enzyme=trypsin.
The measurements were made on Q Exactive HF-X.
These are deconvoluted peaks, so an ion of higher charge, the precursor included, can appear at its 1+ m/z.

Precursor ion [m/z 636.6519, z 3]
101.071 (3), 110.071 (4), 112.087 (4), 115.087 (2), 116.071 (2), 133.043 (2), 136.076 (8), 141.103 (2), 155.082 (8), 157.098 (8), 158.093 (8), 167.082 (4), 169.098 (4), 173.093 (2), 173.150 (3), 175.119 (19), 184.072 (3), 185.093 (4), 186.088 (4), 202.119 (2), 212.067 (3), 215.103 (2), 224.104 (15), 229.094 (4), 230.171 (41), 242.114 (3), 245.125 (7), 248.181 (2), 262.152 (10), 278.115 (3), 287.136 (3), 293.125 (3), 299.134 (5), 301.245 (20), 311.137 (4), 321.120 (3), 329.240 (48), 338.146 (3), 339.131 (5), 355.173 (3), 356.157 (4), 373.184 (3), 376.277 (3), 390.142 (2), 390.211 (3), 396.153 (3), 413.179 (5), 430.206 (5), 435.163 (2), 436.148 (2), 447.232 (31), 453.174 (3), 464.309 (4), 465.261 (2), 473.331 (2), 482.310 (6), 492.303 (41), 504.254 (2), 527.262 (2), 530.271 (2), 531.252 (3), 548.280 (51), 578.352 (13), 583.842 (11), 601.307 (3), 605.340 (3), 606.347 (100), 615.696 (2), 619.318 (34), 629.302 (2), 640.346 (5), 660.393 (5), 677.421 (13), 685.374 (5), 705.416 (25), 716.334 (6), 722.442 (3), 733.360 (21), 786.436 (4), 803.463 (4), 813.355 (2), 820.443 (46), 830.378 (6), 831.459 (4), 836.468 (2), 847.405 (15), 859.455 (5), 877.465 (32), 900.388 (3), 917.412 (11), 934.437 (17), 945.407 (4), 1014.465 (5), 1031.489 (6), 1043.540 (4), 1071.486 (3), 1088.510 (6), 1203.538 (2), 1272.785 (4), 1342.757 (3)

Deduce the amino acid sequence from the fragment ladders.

The precursor m/z of 636.6519 at charge 3+ translates to a neutral mass of 1906.934 Da.

Starting from water plus a proton (19.018), the y series reads from the C-terminus:
y1 175.119: +156.101 = R
y2 262.152: +87.033 = S
y3 390.211: +128.059 = Q
y4 447.232: +57.021 = G
y5 548.280: +101.048 = T
y6 619.318: +71.038 = A
y7 733.360: +114.042 = N
y8 847.405: +114.045 = N
y9 934.437: +87.032 = S
y10 1031.489: +97.052 = P
y11 1088.510: +57.021 = G
y12 1203.538: +115.028 = D
From the end of the y ladder to the whole peptide (MH+): 704.40 = an unassigned stretch

b series | from N-terminus | start H+ (1.007):
b1 329.240: +328.233 = V with the terminal +229.16
b2 492.303: +163.063 = Y
b3 606.347: +114.044 = N
b4 705.416: +99.069 = V
b5 820.443: +115.027 = D
b6 877.465: +57.022 = G

The matched peptide is (+229.16)-VYNVDGPSNNATGQSR, calculated mass 1906.934 Da.

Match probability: 0.99
Peak annotations: 175.119 y1, 262.152 y2, 390.211 y3, 447.232 y4, 548.280 y5, 619.318 y6, 733.360 y7, 847.405 y8, 934.437 y9, 1031.489 y10, 1088.510 y11, 1203.538 y12, 329.240 b1, 492.303 b2, 606.347 b3, 705.416 b4, 820.443 b5, 877.465 b6, 158.093 y1-NH3, 245.125 y2-NH3, 373.184 y3-NH3, 430.206 y4-NH3, 530.271 y5-H2O, 531.252 y5-NH3, 601.307 y6-H2O, 716.334 y7-NH3, 830.378 y8-NH3, 917.412 y9-NH3, 1014.465 y10-NH3, 1071.486 y11-NH3, 859.455 b6-H2O, 1043.540 b8-H2O, 301.245 a1, 464.309 a2, 578.352 a3, 677.421 a4, 155.082 internal GP, 157.098 internal PS-CO, 167.082 internal PS-H2O, 173.093 internal AT, 185.093 internal PS, 186.088 internal NA, 215.103 internal VD, 224.104 internal GPS-H2O, 229.094 internal NN, 242.114 internal GPS, 278.115 internal YN, 287.136 internal NAT, 299.134 internal PSN, 356.157 internal GPSN, 413.179 internal PSNN, 101.071 immonium Q, 112.087 immonium R-NH3, 136.076 immonium Y, 230.171 tag ion